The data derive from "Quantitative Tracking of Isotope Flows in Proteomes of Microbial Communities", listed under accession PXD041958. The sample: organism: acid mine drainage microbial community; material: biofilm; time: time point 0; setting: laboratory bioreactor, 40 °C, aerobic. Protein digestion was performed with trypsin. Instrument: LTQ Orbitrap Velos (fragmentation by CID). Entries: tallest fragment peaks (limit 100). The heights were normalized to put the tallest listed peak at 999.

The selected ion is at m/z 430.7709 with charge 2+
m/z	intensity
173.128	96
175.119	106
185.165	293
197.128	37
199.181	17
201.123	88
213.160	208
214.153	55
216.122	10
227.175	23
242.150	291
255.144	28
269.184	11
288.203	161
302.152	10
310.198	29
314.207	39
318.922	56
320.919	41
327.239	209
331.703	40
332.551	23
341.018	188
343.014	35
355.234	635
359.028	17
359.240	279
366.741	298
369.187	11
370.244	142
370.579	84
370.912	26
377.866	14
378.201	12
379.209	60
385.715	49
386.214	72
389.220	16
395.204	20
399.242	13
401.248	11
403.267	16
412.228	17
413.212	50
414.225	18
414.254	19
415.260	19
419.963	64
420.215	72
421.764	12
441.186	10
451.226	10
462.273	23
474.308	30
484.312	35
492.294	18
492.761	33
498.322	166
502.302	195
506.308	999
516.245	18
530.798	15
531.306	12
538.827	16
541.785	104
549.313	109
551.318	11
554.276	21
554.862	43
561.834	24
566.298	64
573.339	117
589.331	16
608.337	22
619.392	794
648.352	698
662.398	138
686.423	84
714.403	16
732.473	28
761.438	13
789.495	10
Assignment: AGIIFAIR
Probability: 99%
Calculated monoisotopic mass: 859.5280 Da
Precursor error: -0.8 ppm
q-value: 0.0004
Neutral mass: 859.527 Da
Residues whose order the peaks leave open: none
Peak labels:
y4: 506.31
y5: 619.39
b4: 355.23
y6^2: 366.74
b3: 242.15
y3: 359.24
a4: 327.24
b5: 502.30
y2: 288.20
b6: 573.34
y1: 175.12
b7: 686.42
a3: 214.15
a5: 474.31
y5^2: 310.20
y6: 732.47
int. II: 227.18
int. II-CO: 199.18
precursor-H2O^2: 421.76
y7: 789.50